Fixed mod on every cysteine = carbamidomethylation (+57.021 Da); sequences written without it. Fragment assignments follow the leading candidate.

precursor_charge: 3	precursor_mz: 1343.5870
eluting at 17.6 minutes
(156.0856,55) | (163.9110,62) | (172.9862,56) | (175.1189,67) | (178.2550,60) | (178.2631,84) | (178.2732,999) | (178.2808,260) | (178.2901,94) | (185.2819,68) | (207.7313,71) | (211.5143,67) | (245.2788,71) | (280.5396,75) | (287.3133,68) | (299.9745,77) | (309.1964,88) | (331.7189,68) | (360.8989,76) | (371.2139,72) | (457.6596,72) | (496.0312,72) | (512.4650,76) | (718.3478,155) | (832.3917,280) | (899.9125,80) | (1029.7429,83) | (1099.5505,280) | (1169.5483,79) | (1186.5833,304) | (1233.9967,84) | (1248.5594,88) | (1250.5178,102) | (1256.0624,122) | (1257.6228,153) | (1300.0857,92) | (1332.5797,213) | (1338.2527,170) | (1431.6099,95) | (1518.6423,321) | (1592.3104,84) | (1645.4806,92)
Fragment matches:
y1 +R: 175.1189
y7: 718.3478
y8 +N: 832.3917
y11 +GPL: 1099.5505
y12 +S: 1186.5833
y13 +A: 1257.6228
y25²⁺: 1256.0624
b13: 1431.6099
b14 +S: 1518.6423
b23²⁺: 1250.5178
y12-NH3: 1169.5483
Likeliest peptide: (ac)-SESGQEQNRGTNTSPNNAENNNNSNAASGPLNGGAEQTR
Confidence: 60%
Observed mass: 4027.739 Da

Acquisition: Taxon: Saccharomyces cerevisiae. The sample: material: purified proteins (cohesin, Tof1-Csm3, Chl1); treatment: with Mrc1; extract: size exclusion chromatography crosslink enrichment; fraction: SEC fraction 7. For digestion, trypsin was used. These spectra were measured on Orbitrap Fusion Lumos.